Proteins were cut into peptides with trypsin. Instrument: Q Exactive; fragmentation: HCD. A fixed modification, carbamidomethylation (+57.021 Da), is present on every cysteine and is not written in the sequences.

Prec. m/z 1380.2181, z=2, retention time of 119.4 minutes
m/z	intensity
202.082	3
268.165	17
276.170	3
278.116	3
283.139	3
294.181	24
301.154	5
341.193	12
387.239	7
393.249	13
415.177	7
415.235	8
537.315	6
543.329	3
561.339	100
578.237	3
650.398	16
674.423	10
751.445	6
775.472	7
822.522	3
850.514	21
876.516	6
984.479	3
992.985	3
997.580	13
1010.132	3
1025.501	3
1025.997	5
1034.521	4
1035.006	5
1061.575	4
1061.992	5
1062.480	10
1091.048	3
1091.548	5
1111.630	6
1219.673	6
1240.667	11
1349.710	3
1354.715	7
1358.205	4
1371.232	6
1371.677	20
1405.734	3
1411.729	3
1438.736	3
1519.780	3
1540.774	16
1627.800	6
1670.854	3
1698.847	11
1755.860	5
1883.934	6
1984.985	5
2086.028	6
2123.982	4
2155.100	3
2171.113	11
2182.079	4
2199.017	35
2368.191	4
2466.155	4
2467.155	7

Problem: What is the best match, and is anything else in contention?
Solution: {"(ac)-AARPVITVFNENGESAGQTTLPAVFK": 0.99}

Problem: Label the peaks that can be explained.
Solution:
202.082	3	unknown
268.165	17	int. PAV
276.170	3	y2-H2O
278.116	3	unknown
283.139	3	unknown
294.181	24	y2
301.154	5	unknown
341.193	12	b3
387.239	7	unknown
393.249	13	y3
415.177	7	unknown
415.235	8	int. PAVF
537.315	6	b5
543.329	3	unknown
561.339	100	y5
578.237	3	unknown
650.398	16	b6
674.423	10	y6
751.445	6	b7
775.472	7	y7
822.522	3	a8
850.514	21	b8
876.516	6	y8
984.479	3	b19-NH3 2+
992.985	3	b19 2+
997.580	13	b9
1010.132	3	unknown
1025.501	3	unknown
1025.997	5	unknown
1034.521	4	b20-H2O 2+
1035.006	5	b20-NH3 2+
1061.575	4	unknown
1061.992	5	unknown
1062.480	10	unknown
1091.048	3	b21-H2O 2+
1091.548	5	b21-NH3 2+
1111.630	6	b10
1219.673	6	y12
1240.667	11	b11
1349.710	3	unknown
1354.715	7	b12
1358.205	4	unknown
1371.232	6	p-H2O 2+
1371.677	20	unknown
1405.734	3	y14
1411.729	3	b13
1438.736	3	unknown
1519.780	3	y15
1540.774	16	b14
1627.800	6	b15
1670.854	3	a16
1698.847	11	b16
1755.860	5	b17
1883.934	6	b18
1984.985	5	b19
2086.028	6	b20
2123.982	4	unknown
2155.100	3	unknown
2171.113	11	unknown
2182.079	4	b21-NH3
2199.017	35	unknown
2368.191	4	unknown
2466.155	4	unknown
2467.155	7	unknown

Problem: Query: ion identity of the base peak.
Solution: What appears at m/z 561.339 is y5, namely the last 5 residues (PAVFK), charge 1+.

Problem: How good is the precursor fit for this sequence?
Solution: The mass error is -2.7 ppm, as the calculated m/z is 1380.2218.